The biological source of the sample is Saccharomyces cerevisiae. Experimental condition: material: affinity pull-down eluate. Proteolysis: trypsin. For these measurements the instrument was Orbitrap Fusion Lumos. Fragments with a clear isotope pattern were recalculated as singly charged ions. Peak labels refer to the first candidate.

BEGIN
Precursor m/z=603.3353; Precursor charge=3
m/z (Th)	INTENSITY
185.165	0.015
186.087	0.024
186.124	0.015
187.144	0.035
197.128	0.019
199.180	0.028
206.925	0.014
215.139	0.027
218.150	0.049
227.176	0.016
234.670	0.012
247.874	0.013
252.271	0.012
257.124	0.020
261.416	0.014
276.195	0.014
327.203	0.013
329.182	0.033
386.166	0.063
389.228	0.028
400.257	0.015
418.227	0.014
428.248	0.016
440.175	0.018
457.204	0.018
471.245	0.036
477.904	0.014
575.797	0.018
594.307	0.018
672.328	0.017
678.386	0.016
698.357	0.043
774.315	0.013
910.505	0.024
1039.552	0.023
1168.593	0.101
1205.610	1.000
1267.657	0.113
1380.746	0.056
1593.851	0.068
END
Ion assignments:
698.36 y6
910.51 y8 +IV
1039.55 y9 +E
1168.59 y10 +E
1267.66 y11 +V
1380.75 y12 +I
1593.85 y14 +NV
215.14 b2 +LT
329.18 b3 +N
428.25 b4 +V
575.80 y10-H2O^2
197.13 b2-H2O
187.14 a2
400.26 a4
327.20 internal NVI
471.25 internal IVEE
First choice: LTNVIVEEIVSHALDR (prob. 99%)
Modified residues: none | Calculated mass: 1806.9840 Da | Share of listed intensity explained: 30% | Backbone bonds with an ion: 8 of 15 | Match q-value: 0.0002 | Precursor neutral mass: 1806.984 Da